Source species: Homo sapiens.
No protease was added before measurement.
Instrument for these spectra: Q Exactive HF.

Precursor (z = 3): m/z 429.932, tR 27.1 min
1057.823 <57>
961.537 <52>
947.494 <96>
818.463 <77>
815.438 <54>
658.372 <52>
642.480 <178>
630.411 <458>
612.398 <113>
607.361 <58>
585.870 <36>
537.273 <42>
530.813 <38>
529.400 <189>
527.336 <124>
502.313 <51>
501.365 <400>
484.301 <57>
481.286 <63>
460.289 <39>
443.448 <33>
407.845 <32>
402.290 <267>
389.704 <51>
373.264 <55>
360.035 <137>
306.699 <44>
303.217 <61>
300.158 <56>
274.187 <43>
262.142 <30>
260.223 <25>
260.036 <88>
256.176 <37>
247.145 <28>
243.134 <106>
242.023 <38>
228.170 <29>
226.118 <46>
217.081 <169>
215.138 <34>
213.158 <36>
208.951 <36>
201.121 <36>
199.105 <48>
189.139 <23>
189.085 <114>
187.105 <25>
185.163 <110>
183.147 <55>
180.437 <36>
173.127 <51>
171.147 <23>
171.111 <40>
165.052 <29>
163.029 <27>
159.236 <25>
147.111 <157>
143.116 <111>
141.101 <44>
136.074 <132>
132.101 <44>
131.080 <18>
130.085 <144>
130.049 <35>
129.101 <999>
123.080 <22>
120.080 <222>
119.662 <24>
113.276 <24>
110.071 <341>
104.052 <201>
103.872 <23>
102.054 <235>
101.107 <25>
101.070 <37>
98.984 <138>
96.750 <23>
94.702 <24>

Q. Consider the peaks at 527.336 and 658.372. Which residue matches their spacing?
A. Delta = 131.036; match: methionine (M) (residue mass 131.040).

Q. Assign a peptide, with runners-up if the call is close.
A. KVLEGMEVVRK (very strong, 99%)

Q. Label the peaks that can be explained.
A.
101.107,a1
102.054,imm(E)
104.052,imm(M)
130.085,y1-NH3
147.111,y1
228.170,b2
300.158,internal LEG
303.217,y2
306.699,y5-H2O^2
402.290,y3
484.301,internal EVVR
501.365,y4
527.336,b5
530.813,y9^2
612.398,y5-H2O
630.411,y5
658.372,b6
818.463,y7
947.494,y8